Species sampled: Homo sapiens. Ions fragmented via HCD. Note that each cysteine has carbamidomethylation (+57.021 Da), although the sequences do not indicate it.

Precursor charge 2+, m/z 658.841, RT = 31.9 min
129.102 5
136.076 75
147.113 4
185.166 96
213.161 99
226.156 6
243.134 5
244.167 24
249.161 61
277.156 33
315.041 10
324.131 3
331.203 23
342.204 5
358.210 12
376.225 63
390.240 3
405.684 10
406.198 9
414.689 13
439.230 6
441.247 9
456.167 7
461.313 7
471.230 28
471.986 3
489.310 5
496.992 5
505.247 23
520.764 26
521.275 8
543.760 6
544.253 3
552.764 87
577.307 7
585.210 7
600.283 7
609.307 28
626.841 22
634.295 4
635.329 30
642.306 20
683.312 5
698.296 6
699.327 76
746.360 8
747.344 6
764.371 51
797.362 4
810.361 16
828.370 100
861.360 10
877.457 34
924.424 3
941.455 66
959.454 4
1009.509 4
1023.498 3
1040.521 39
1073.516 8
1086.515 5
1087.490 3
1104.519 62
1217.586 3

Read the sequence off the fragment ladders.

The precursor has m/z 658.841 and charge 2+, which gives a neutral mass of 1315.667 Da.

Reading the y ions from the C-terminus, with water plus a proton (19.018) as the start:
y1 147.113: +128.095 = K
y2 244.167: +97.054 = P
y3 358.210: +114.043 = N
y4 505.247: +147.037 = M(+15.99)
y5 642.306: +137.059 = H
y6 699.327: +57.021 = G
y7 828.370: +129.043 = E
y8 941.455: +113.085 = L/I
y9 1104.519: +163.064 = Y
The gap from the last y ion to the whole peptide (MH+) is 212.16, which corresponds to a gap that may be L/I + V (this step gives no order)

b series (read from the N-terminus; start 1.007, a proton):
b2 213.161: +212.154 = a gap that may be L/I + V (this step gives no order)
b3 376.225: +163.064 = Y
b4 489.310: +113.085 = L/I
b ion 1073.516: +584.206 = an unassigned stretch
Last b -> MH+ - H2O (whole peptide): 225.15 = a gap that may be K + P (this step gives no order)

So far the sequence reads <212.154>YLEGHM[Oxidation]NPK, with masses in place of the unread parts. Mass does not tell L from I, so L stands for either.

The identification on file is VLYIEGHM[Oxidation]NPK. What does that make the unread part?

212.154 Da is VL, whose residues add up to 212.152.
The whole peptide comes to 1315.659 Da, against 1315.667 measured.

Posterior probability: 99%
Matched peaks:
  828.370 y7
  213.161 b2
  185.166 a2
  552.764 y9^2
  699.327 y6
  136.076 immonium Y
  941.455 y8
  376.225 b3
  1104.519 y9
  249.161 int(LY-CO)
  764.371 y7-CH4SO
  1040.521 y9-CH4SO
  877.457 y8-CH4SO
  277.156 int(LY)
  635.329 y6-CH4SO
  609.307 y10^2
  471.230 y8^2
  520.764 y9-CH4SO^2
  244.167 y2
  505.247 y4
  626.841 p-CH4SO^2
  642.306 y5
  810.361 y7-H2O
  414.689 y7^2
  358.210 y3
  405.684 y7-H2O^2
  406.198 int(YIE)
  441.247 y4-CH4SO
  1073.516 b9
  461.313 a4
  577.307 y10-CH4SO^2
  456.167 int(GHM[Oxidation]N)
  439.230 y8-CH4SO^2
  543.760 y9-H2O^2
  226.156 y2-H2O
  1086.515 y9-H2O
  489.310 b4
  243.134 int(IE)
  129.102 y1-H2O
  1009.509 b9-CH4SO
  147.113 y1
  1087.490 y9-NH3
  924.424 y8-NH3
  390.240 int(LYI)
  544.253 y9-NH3^2
  324.131 int(EGH)